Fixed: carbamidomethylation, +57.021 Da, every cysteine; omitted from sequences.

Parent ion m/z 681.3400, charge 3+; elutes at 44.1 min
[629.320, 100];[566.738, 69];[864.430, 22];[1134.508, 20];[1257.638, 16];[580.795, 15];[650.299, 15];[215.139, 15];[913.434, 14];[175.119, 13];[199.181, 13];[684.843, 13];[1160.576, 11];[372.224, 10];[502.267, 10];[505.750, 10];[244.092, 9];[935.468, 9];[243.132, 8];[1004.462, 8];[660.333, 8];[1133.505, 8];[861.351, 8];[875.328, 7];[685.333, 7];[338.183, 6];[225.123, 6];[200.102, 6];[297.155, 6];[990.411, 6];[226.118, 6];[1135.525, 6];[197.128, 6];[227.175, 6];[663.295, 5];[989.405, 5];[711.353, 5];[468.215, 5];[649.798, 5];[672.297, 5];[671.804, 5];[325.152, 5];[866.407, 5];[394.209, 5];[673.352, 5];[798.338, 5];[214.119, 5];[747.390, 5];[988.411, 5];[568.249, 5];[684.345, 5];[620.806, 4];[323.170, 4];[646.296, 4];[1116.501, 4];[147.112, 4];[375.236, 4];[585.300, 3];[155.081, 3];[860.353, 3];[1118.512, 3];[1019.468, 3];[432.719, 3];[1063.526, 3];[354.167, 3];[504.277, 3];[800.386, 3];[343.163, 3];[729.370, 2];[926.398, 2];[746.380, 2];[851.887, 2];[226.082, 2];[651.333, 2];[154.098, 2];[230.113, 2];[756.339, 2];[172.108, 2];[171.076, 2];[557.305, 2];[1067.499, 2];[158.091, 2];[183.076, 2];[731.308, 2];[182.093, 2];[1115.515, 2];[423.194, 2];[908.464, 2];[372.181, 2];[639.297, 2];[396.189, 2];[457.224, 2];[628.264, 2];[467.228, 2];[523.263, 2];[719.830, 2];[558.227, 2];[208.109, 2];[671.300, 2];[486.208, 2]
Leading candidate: ELENVAQPPQAPHQPTER isolated at M+1 0.75; else ELENVAQ[Deamidated]PPQAPHQPTER 0.10
Deamidation and a 13C precursor both add about 1 Da.
Protein: Supervillin (SVIL, O95425)
Taxon: Homo sapiens
Neutral mass: 2040.998 Da (M+1 peak)
Peak assignments for the leading candidate: 629.320 [y11(2+)]; 864.430 [y7]; 1257.638 [y11]; 580.795 [y10(2+)]; 215.139 [a2]; 175.119 [y1]; 684.843 [y12-NH3(2+)]; 1160.576 [y10]; 502.267 [y4]; 935.468 [y8]; 243.132 [b2]; 225.123 [b2-H2O]; 297.155 [AQP internal]; 468.215 [b4-H2O]; 325.152 [ENV-H2O internal]; 394.209 [AQPP internal]; 684.345 [y12-H2O(2+)]; 620.806 [y11-NH3(2+)]; 323.170 [QPP internal]; 432.719 [y7(2+)]; 1063.526 [y9]; 354.167 [b3-H2O]; 343.163 [ENV internal]; 158.091 [y1-NH3]; 372.181 [b3]; 639.297 [b6-NH3]; 523.263 [y9-H2O(2+)]

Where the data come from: Biological source: Homo sapiens. Experimental condition: material: saphenous vein tissue; clinical group: varicose vein; extract: 4 M guanidine hydrochloride extract. The protease used was trypsin. Fragmentation = HCD.